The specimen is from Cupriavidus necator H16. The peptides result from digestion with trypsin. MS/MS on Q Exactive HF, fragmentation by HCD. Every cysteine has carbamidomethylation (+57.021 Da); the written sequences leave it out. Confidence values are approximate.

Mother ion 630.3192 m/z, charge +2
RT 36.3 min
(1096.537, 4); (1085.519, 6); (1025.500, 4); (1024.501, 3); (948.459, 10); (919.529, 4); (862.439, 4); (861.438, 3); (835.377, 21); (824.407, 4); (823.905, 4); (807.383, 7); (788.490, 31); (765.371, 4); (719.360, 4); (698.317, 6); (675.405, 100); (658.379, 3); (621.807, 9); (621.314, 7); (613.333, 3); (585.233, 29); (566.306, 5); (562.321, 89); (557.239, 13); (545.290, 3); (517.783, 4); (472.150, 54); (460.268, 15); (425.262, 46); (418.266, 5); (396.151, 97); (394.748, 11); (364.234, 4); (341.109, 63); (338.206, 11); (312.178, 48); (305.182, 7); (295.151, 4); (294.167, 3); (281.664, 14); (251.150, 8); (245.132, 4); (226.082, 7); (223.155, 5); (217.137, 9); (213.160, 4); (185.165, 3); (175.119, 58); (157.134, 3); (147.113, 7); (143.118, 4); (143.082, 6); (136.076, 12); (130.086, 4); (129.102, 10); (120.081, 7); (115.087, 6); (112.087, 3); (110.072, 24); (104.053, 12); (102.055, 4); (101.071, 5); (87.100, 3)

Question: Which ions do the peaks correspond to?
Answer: y1 +R (175.12), y2 +H (312.18), y3 +L (425.26), y4 +H (562.32), y5 +L (675.41), y5++ (338.21), y6 +I (788.49), y6++ (394.75), y7 +M (919.53), y7++ (460.27), y8++ +D (517.78), b2 +(pyro)-QN (226.08), b3 +D (341.11), b4 +M (472.15), b5 +I (585.23), b6 +L (698.32), b7 +H (835.38), b8 +L (948.46), b9 +H (1085.52), y2-H2O (294.17), y2-NH3 (295.15), y4-NH3 (545.29), y5-NH3 (658.38), a5 (557.24), a7 (807.38), p-H2O++ (621.31), p-NH3++ (621.81), internal-MI-CO (217.14), internal-LH-CO (223.16), internal-MI (245.13), internal-LH (251.15), internal-ILH (364.23), immonium Q (101.07), immonium M (104.05), immonium H (110.07), immonium R-NH3 (112.09)

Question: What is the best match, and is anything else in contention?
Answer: (pyro)-QNDMILHLHR
Assignment confidence: 0.99
Not ruled out: none close

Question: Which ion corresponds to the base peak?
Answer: The ion at m/z 675.405 is y5, corresponding to the last 5 residues (LHLHR), charge 1+.

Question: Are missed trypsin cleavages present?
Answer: None were missed.

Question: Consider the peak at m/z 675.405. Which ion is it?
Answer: The m/z 675.405 peak is y5, meaning the last 5 residues (LHLHR), charge 1+.